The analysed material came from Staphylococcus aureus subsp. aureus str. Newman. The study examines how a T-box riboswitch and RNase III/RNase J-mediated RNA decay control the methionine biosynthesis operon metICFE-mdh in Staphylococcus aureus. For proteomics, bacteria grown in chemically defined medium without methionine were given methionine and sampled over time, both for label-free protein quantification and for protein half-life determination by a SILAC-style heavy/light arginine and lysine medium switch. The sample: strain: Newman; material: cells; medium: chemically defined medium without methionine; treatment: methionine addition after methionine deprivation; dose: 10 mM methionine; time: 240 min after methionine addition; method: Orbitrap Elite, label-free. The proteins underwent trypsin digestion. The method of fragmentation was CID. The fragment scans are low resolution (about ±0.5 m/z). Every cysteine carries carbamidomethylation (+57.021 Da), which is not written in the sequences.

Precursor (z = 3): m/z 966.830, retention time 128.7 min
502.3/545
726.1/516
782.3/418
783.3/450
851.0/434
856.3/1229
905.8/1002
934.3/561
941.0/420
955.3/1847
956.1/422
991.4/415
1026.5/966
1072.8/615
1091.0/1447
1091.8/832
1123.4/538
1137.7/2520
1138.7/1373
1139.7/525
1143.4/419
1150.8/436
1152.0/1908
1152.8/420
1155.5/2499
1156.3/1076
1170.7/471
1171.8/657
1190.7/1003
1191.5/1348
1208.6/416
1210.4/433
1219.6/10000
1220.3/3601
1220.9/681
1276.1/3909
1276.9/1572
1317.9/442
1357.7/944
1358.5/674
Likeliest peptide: QGYIGAEELQVFLANKPEIYICGGTK
Confidence: 90%
PTMs: only the fixed ones
Formula: C131H204N32O40S
Calculated mass: 2897.4633 Da
Intensity explained: 57%
Bonds covered: 11 of 25
Organism: Staphylococcus aureus
Neutral mass: 2897.468 Da
Residues whose order the peaks leave open: Q1-Y3, L9-Q10, A14-K16, P17-K26
Peak annotations: y22++ 1219.6, y23++ 1276.1, y10 1137.7, y20++ 1155.5, y19++ 1091.0, y10 iso1 1138.7, y15++ 856.3, y21++ 1190.7, y16++ 905.8, y18++ 1026.5, b5-NH3 502.3, y13++ 726.1, b11-H2O 1170.7, y23+++ 851.0, y14++ 782.3